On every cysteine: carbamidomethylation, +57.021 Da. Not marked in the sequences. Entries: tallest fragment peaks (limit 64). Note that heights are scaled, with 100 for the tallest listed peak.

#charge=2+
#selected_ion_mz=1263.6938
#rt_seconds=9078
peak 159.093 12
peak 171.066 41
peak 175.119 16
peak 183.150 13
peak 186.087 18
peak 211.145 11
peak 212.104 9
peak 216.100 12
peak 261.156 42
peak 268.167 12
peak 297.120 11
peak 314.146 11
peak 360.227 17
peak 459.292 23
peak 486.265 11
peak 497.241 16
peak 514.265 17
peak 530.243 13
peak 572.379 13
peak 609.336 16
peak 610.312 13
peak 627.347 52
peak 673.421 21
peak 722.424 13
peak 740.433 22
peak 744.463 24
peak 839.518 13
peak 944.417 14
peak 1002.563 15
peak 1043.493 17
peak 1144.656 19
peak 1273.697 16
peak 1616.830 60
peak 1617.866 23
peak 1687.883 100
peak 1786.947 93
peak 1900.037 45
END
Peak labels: y2 (261.156), y3 (360.227), y4 (459.292), y5 (572.379), y6 (673.421), y7 (744.463), y11 (1144.656), y12 (1273.697), y15 (1616.830), y16 (1687.883), y17 (1786.947), y18 (1900.037), b2 (186.087), b3 (314.146), b5 (514.265), b6 (627.347), b7 (740.433), b3-NH3 (297.120), b5-NH3 (497.241), b6-H2O (609.336), b6-NH3 (610.312), b7-H2O (722.424), a5 (486.265), int(QS) (216.100)
Plausible peptides: {"GQQSLLIVAEDVESEALATLVVNK": "very strong"}
PTMs: none | Molecular formula: C110H188N28O39 | Mass error: +5.6 ppm | Protein match: Mitochondrial chaperonin (HSP60, B5YLQ5) | Order not fixed by the main ion series: G1-Q2, S4-L5, E10-V12, S14-L17, N23-K24

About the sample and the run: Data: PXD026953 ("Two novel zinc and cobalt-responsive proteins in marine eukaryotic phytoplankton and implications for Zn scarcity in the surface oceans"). Experimental condition: organism: Thalassiosira pseudonana; strain: CCMP1335; material: whole cells; treatment: cobalt added (no zinc); time: log phase; medium: EDTA-buffered trace metal seawater medium. Cleavage enzyme: trypsin. The experiment used Q Exactive as its mass spectrometer.